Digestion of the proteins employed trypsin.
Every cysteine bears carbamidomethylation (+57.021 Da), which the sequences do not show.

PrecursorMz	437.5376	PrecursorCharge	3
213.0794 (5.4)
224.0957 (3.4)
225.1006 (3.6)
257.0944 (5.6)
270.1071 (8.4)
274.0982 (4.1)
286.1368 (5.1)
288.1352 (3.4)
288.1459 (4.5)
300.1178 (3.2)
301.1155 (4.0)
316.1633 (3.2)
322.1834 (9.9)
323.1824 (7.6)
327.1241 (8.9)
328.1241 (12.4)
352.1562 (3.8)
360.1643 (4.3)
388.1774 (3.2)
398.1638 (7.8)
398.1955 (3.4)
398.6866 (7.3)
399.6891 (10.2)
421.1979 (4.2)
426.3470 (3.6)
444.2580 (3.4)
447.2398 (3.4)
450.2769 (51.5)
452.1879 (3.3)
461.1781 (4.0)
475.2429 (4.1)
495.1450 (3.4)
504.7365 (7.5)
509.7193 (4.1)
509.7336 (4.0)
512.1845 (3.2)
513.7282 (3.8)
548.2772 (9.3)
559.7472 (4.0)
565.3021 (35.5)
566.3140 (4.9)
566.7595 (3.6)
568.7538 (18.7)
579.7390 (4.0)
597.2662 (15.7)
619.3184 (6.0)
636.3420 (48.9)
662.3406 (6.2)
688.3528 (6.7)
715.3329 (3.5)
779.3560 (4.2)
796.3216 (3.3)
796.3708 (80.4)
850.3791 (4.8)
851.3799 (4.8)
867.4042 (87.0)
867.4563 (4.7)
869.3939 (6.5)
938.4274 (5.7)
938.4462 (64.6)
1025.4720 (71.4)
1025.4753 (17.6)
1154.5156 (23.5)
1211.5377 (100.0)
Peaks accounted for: 322.1834 -> y2 +FR, 450.2769 -> y3 +K, 565.3021 -> y4 +D, 636.3420 -> y5 +A, 796.3708 -> y6 +C, 398.6866 -> y6 2+, 867.4042 -> y7 +A, 938.4462 -> y8 +A, 1025.4753 -> y9 +S, 1154.5156 -> y10 +E, 1211.5377 -> y11 +G, 286.1368 -> b3 +VGE, 568.7538 -> b11 2+, 548.2772 -> y4-NH3, 619.3184 -> y5-NH3, 779.3560 -> y6-NH3, 850.3791 -> y7-NH3, 504.7365 -> y9-NH3 2+, 597.2662 -> y11-H2O 2+, 559.7472 -> b11-H2O 2+, 851.3799 -> y7-NH3 isotope
Shortlist:
1. VGESAACADKFR: almost certain, 99%
Modifications: only the fixed ones
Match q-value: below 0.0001
Residues whose order the peaks leave open: none